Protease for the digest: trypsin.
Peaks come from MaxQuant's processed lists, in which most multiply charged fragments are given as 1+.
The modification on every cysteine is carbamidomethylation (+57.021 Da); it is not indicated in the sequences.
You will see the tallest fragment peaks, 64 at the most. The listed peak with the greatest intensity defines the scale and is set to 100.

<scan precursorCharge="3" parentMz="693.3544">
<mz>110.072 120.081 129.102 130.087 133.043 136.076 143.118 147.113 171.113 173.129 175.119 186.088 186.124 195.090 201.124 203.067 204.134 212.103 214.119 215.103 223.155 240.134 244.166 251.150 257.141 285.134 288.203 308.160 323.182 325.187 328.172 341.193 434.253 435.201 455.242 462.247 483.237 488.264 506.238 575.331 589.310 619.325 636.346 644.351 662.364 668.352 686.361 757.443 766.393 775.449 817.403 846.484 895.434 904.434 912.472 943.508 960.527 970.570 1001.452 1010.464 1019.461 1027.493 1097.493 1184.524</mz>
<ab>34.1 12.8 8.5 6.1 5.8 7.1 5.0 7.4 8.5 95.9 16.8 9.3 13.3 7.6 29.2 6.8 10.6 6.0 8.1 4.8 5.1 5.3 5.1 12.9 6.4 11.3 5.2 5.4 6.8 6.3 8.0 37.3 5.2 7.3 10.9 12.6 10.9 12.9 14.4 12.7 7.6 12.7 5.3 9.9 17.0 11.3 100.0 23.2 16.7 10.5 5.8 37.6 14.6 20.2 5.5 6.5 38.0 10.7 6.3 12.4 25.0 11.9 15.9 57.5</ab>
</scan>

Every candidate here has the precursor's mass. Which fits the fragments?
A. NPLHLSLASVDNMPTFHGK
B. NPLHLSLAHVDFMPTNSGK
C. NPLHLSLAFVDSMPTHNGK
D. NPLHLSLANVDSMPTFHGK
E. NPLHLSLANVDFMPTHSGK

The answer is D. Number of matched b and y ions: 14 for A, 9 for B, 10 for C, 17 for D and 12 for E.

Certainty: 99%
What each peak is: 110.072 imm. H, 120.081 imm. F, 129.102 y1-H2O, 130.087 y1-NH3, 147.113 y1, 173.129 LS-CO internal, 186.088 AN internal, 186.124 y2-H2O, 195.090 HG internal, 201.124 LS internal, 203.067 DS internal, 204.134 y2, 212.103 b2, 214.119 NV internal, 215.103 VD internal, 223.155 LH-CO internal, 251.150 LH internal, 257.141 FH-CO internal, 285.134 FH internal, 308.160 b3-NH3, 323.182 y3-H2O, 325.187 b3, 341.193 y3, 434.253 a4, 462.247 b4, 483.237 PTFH internal, 488.264 y4, 575.331 b5, 589.310 y5, 644.351 b6-H2O, 662.364 b6, 668.352 y6-H2O, 686.361 y6, 757.443 b7-H2O, 775.449 b7, 817.403 y7, 846.484 b8, 904.434 y8, 943.508 b9-NH3, 960.527 b9, 1001.452 y9-H2O, 1019.461 y9